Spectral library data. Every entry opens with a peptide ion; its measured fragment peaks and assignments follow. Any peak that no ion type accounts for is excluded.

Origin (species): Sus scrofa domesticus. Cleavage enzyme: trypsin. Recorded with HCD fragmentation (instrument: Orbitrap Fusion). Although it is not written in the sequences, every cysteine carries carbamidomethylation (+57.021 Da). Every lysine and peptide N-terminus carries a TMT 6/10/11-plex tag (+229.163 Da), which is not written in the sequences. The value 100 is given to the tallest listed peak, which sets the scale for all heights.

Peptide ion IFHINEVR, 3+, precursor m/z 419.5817
{110.071, 100} [immonium H]
{112.087, 4} [immonium R-NH3]
{120.081, 26} [immonium F]
{157.108, 3} [y1-H2O]
{158.092, 19} [y1-NH3]
{175.119, 40} [y1]
{216.098, 4} [internal NE-CO]
{226.082, 3} [internal NE-H2O]
{228.134, 3} [internal IN]
{230.170, 74} [tag ion]
{244.093, 9} [internal NE]
{257.161, 6} [y2-NH3]
{274.187, 22} [y2]
{315.259, 30} [a1]
{343.254, 74} [b1]
{357.176, 3} [internal INE]
{403.230, 4} [y3]
{462.327, 11} [a2]
{490.322, 48} [b2]
{500.245, 4} [y4-NH3]
{517.272, 17} [y4]
{599.386, 7} [a3]
{627.380, 8} [b3]
{630.356, 12} [y5]
Reliability: 0.99

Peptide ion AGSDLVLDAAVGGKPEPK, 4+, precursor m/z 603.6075
{159.076, 4} [internal DA-CO]
{185.164, 3} [internal LV-CO]
{187.071, 4} [internal DA]
{199.108, 5} [internal PE-CO]
{213.159, 3} [internal LV]
{227.102, 4} [internal PE]
{229.118, 14} [internal DL]
{230.170, 52} [tag ion]
{237.167, 3} [y2 2+]
{258.109, 4} [internal DAA]
{300.155, 6} [internal LDA]
{328.186, 9} [internal DLV]
{376.275, 17} [y1]
{415.286, 7} [internal GK]
{472.308, 20} [internal GGK]
{473.328, 59} [y2]
{528.845, 3} [y5 2+]
{557.354, 15} [y6 2+]
{560.287, 68} [b4]
{571.376, 11} [internal VGGK]
{585.865, 62} [y7 2+]
{635.399, 29} [y8 2+]
{645.378, 4} [a5]
{670.918, 21} [y9 2+]
{673.371, 100} [b5]
{699.422, 36} [y4]
{706.436, 12} [y10 2+]
{744.442, 5} [a6]
{763.949, 14} [y11 2+]
{772.438, 66} [b6]
{820.490, 6} [y12 2+]
{885.522, 5} [b7]
{1000.546, 11} [b8]
{1071.584, 3} [b9]
Reliability: 0.99

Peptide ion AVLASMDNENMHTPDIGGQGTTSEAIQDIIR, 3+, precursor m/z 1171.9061
{110.071, 87} [immonium H]
{175.119, 47} [y1]
{213.087, 17} [internal PD]
{230.170, 100} [tag ion]
{239.113, 20} [internal HT]
{269.106, 10} [internal MH]
{273.212, 15} [a1]
{301.207, 35} [b1]
{372.280, 10} [a2]
{400.275, 43} [b2]
{401.286, 37} [y3]
{513.360, 43} [b3]
{584.396, 44} [b4]
{644.369, 12} [y5]
{653.415, 13} [b5-H2O]
{671.428, 34} [b5]
{763.351, 11} [b12-NH3 2+]
{771.866, 40} [b12 2+]
{802.469, 14} [b6]
{813.882, 15} [b13-NH3 2+]
{822.389, 28} [b13 2+]
{828.497, 10} [y7]
{829.503, 11} [y7 iso1]
{917.495, 60} [b7]
{919.418, 17} [b15-H2O 2+]
{928.422, 13} [b15 2+]
{1031.540, 13} [b8]
{1044.564, 12} [y9]
{1046.022, 9} [y20-H2O 2+]
{1160.573, 18} [b9]
{1165.916, 14} [precursor-H2O 3+]
{1166.235, 23} [precursor-NH3 3+]
{1274.623, 27} [b10]
{1405.661, 21} [b11]
Reliability: 0.99

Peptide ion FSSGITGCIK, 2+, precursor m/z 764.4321
{120.080, 8} [immonium F]
{230.170, 100} [tag ion]
{349.244, 6} [a1]
{376.276, 39} [y1]
{377.238, 8} [b1]
{464.271, 6} [b2]
{489.360, 6} [y2]
{551.303, 5} [b3]
{608.325, 10} [b4]
{693.413, 6} [a5]
{706.413, 7} [y4]
{721.410, 7} [b5]
{807.459, 11} [y5]
{822.458, 5} [b6]
{977.568, 4} [y7]
{1039.512, 4} [b8]
{1064.601, 5} [y8]
{1151.628, 8} [y9]
Reliability: 0.99